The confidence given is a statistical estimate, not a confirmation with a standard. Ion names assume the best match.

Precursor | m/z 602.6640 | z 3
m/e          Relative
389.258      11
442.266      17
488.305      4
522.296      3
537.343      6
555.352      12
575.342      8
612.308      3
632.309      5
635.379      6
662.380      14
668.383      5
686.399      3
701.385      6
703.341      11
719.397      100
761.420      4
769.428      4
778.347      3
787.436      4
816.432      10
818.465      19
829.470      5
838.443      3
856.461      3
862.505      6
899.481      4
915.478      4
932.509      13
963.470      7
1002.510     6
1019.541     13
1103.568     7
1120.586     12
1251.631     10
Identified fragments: 442.266 b4, 488.305 y4, 537.343 b5-18, 555.352 b5, 575.342 y5, 662.380 y6, 668.383 b6-18, 686.399 b6, 701.385 y7-18, 719.397 y7, 769.428 b7-18, 787.436 b7, 818.465 y8, 856.461 b8-18, 915.478 y9-17, 932.509 y9, 1002.510 y10-17, 1019.541 y10, 1103.568 y11-17, 1120.586 y11, 1251.631 y12
Proposed sequence: NTLLIMTSNVGSSVIEK
Estimated probability: 99%
Molecular formula: C77H136N20O27S; Monoisotopic mass: 1804.9605 Da; Precursor error: +5.4 ppm; Explained intensity: 77%; Measured neutral mass: 1804.970 Da; Order taken from the database: N1-L4, V14-K17

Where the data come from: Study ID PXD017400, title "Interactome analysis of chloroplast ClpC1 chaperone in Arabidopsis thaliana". Biological source: Arabidopsis thaliana. Sample details: material: rosette leaf, StrepTactin affinity eluate. Enzymatic digestion was performed using trypsin. The mass spectrometer was Q Exactive.